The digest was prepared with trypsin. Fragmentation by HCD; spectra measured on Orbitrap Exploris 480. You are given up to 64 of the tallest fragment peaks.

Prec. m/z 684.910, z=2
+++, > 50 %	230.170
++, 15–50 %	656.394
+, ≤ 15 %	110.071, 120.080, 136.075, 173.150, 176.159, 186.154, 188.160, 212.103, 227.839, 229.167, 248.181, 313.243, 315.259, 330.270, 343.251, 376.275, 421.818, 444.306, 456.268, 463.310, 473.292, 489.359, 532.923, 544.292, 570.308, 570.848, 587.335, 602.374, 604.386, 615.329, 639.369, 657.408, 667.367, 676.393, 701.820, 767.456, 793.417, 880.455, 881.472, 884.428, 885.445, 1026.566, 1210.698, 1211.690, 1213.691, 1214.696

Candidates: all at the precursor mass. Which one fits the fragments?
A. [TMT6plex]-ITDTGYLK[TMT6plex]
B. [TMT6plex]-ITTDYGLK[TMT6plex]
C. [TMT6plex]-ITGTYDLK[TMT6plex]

Answer: C

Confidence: secure, 99%
Peak annotations: y1 at 376.28; y2 at 489.36; y3 at 604.39; y4 at 767.46; y7 at 1026.57; b1 at 343.25; b2 at 444.31; b4 at 602.37; b6 at 880.46; a1 at 315.26; p-NH3++ at 676.39; Y immonium at 136.08; cleaved tag at 230.17